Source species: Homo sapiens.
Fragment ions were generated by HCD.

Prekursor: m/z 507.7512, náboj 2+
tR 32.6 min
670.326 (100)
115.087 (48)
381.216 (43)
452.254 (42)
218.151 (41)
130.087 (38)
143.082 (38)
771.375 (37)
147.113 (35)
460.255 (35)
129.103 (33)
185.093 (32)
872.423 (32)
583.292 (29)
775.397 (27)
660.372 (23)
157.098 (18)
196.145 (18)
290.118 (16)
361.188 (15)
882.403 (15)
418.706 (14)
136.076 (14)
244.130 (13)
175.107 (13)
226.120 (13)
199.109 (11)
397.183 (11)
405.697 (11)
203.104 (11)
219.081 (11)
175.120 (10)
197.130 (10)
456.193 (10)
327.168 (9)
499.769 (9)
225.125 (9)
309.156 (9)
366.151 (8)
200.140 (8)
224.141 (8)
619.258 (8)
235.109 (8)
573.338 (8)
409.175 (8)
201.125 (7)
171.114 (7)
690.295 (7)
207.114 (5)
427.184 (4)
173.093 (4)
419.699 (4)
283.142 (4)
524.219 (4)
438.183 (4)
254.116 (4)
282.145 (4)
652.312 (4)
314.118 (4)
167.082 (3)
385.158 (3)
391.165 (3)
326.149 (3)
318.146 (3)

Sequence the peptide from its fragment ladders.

Precursor m/z = 507.7512, charge = 2+, neutral mass = 1013.488 Da.

y ladder, starting at 19.018 for water plus a proton, read from the C-terminus:
y1 147.113: +128.095 = K
y2 218.151: +71.038 = A
y3 381.216: +163.065 = Y
y4 452.254: +71.038 = A
y5 583.292: +131.038 = M
y6 670.326: +87.034 = S
y7 771.375: +101.049 = T
y8 872.423: +101.048 = T
From: last y ion; to: whole peptide (MH+); difference: 142.07 = a mass that would fit A + A

b ladder (N-terminus first), start = proton (1.007):
b2 143.082: +142.075 = a mass that would fit A + A
b3 244.130: +101.048 = T

That gives [142.075]TTSMAYAK; these steps do not settle the rest.

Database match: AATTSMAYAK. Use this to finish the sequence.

The gap of 142.075 is AA, calculated 142.074.
The whole peptide comes to 1013.485 Da, against 1013.488 measured.

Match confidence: very strong
Assigned peaks:
670.326 → y6
115.087 → a2
381.216 → y3
452.254 → y4
218.151 → y2
130.087 → y1-NH3
143.082 → b2
771.375 → y7
147.113 → y1
129.103 → y1-H2O
185.093 → int(TT-H2O)
872.423 → y8
583.292 → y5
290.118 → int(SMA)
136.076 → imm(Y)
244.130 → b3
226.120 → b3-H2O
203.104 → int(TT)
219.081 → int(SM)
327.168 → b4-H2O
366.151 → int(MAY)
200.140 → y2-H2O
235.109 → int(AY)
201.125 → y2-NH3
207.114 → int(AY-CO)
173.093 → int(AT)
652.312 → y6-H2O
391.165 → int(TSMA)